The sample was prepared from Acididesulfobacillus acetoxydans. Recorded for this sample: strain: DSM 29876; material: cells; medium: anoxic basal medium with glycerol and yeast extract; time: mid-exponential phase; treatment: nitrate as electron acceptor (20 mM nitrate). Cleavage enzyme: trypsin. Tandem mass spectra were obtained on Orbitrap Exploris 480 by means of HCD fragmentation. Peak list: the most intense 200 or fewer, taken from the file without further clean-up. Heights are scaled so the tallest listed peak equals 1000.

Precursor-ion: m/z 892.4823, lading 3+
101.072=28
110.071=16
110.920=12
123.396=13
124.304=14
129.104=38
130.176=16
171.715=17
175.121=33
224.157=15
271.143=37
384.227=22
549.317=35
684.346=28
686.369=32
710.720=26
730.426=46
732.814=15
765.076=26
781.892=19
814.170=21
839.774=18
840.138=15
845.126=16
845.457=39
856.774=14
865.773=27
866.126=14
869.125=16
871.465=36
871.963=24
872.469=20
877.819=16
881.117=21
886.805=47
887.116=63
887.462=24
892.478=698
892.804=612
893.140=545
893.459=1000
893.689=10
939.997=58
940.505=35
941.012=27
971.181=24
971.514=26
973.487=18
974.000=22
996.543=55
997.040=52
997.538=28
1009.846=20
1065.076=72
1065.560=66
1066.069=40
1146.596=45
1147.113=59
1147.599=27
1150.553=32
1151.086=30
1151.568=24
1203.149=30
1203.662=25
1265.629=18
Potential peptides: {"AAQLYHLHLQEERIQDGVLNATR": "very high, 99%"}
Precursor mass error: +11.6 ppm | Matched intensity: 58% | Bond coverage: 10 of 22 | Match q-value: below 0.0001 | From protein: Prephenate dehydratase (pheA, A0A8S0Y2P9) | Position in protein: 158-180 | Protein's organism: Acididesulfobacillus acetoxydans | Measured neutral mass: 2674.425 Da | Order not fixed by the main ion series: A1-Q3, L9-E11, E12-Q15, G17-T22
Peak assignments:
Q immonium 101.072
H immonium 110.071
y(1) 175.121
b(3) 271.143
b(4) 384.227
b(6) 684.346
y(12)^2+ 686.369
y(7) 730.426
y(8) 845.457
y(15)^2+ 871.465
y(15)^2+ isotope 871.963
y(15)^2+ 2nd isotope 872.469
p-NH3^3+ 886.805
p^3+ 892.478
p^3+ isotope 892.804
p^3+ 2nd isotope 893.140
y(16)^2+ 939.997
y(16)^2+ isotope 940.505
y(16)^2+ 2nd isotope 941.012
b(16)^2+ 973.487
y(17)^2+ 996.543
y(17)^2+ isotope 997.040
y(17)^2+ 2nd isotope 997.538
y(18)^2+ 1065.076
y(19)^2+ 1146.596
y(20)^2+ 1203.149